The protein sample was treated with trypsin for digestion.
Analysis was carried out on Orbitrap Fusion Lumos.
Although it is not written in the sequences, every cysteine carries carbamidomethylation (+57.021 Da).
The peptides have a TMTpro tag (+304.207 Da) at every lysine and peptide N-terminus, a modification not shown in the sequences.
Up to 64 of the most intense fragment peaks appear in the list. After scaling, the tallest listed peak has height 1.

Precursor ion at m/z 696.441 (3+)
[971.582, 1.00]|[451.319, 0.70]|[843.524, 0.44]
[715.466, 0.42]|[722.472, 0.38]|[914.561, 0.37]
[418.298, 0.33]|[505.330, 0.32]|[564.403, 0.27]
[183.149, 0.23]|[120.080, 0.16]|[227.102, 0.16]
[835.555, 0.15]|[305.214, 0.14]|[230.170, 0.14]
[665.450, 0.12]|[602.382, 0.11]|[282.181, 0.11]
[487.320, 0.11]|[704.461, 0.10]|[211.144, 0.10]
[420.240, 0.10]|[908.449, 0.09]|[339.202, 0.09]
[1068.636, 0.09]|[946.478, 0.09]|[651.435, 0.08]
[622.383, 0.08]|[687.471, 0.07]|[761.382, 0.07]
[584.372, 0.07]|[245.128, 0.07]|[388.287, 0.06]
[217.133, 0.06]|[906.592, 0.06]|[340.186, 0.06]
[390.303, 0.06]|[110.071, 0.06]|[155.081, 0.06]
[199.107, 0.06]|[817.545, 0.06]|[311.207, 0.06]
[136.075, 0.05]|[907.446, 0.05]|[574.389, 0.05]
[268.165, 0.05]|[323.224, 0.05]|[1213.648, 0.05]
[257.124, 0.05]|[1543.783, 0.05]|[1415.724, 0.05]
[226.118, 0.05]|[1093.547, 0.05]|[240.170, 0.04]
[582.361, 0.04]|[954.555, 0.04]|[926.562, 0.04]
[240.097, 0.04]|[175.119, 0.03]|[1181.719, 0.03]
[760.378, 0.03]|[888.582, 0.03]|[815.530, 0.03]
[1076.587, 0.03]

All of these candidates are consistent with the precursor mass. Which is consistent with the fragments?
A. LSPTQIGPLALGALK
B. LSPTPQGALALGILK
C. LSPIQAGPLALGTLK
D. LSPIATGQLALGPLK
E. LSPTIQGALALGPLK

C, that is, LSPIQAGPLALGTLK.

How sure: 99%
Fragment annotation:
  451.319 y1
  564.403 y2
  665.450 y3
  722.472 y4
  835.555 y5
  906.592 y6
  418.298 b1
  505.330 b2
  602.382 b3
  715.466 b4
  843.524 b5
  914.561 b6
  971.582 b7
  1068.636 b8
  1181.719 b9
  704.461 y4-H2O
  817.545 y5-H2O
  888.582 y6-H2O
  487.320 b2-H2O
  584.372 b3-H2O
  954.555 b7-NH3
  390.303 a1
  574.389 a3
  687.471 a4
  815.530 a5
  155.081 GP internal
  183.149 PI-CO internal
  211.144 PI internal
  226.118 AGP internal
  257.124 QAG internal
  268.165 GPL internal
  282.181 PLA internal
  339.202 PIQ internal
  305.214 cleaved tag